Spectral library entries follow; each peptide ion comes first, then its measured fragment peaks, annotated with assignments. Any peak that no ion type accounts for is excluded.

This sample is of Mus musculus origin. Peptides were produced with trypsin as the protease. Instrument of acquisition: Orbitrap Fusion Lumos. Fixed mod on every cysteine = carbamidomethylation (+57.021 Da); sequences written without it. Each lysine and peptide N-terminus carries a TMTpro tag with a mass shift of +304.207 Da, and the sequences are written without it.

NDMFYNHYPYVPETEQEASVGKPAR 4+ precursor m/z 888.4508
110.072	100	imm. H
120.081	12	imm. F
136.076	35	imm. Y
175.120	4	y1
199.108	4	PE-CO internal
224.115	8	NH-CO internal
227.103	8	PE internal
233.130	29	YP-CO internal
252.108	5	NH internal
261.124	46	YP internal
273.137	8	HY-CO internal
278.116	5	YN internal
301.130	4	HY internal
305.217	4	cleaved tag
328.152	6	PET internal
343.210	9	y3
360.194	6	PYV internal
415.175	4	YNH internal
424.191	5	YPY internal
534.288	18	b2
585.258	4	PETEQ internal
605.275	5	b7-NH3++
613.786	23	b7++
665.327	29	b3
673.895	4	y10++
695.314	8	b8++
788.938	7	y12++
812.396	45	b4
832.529	9	y5
853.464	4	y13++
892.982	4	y14-H2O++
893.467	5	y14-NH3++
901.988	44	y14++
931.605	4	y6
947.470	4	a5
951.521	8	y15++
975.463	24	b5
1018.635	7	y7
1061.514	8	a6
1081.586	7	y17++
1089.491	59	b6
1218.725	8	y9
1226.567	4	b7
1576.858	4	y12
1802.961	13	y14
Conf.: 99%

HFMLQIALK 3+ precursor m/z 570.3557
101.072	19	imm. Q
110.072	14	imm. H
120.082	6	imm. F
242.151	6	LQ internal
305.216	42	cleaved tag
313.188	5	QIA internal
360.697	6	b3++
417.242	10	b4++
451.324	100	y1
481.269	5	b5++
546.395	15	y2-H2O
564.407	51	y2
635.445	48	y3
720.386	37	b3
815.464	8	b4-H2O
833.469	41	b4
Conf.: 99%

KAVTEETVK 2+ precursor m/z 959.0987
451.323	100	y1
709.513	42	a1
737.526	87	b1
808.555	48	b2
907.625	55	b3
1466.896	51	b8
Conf.: 95%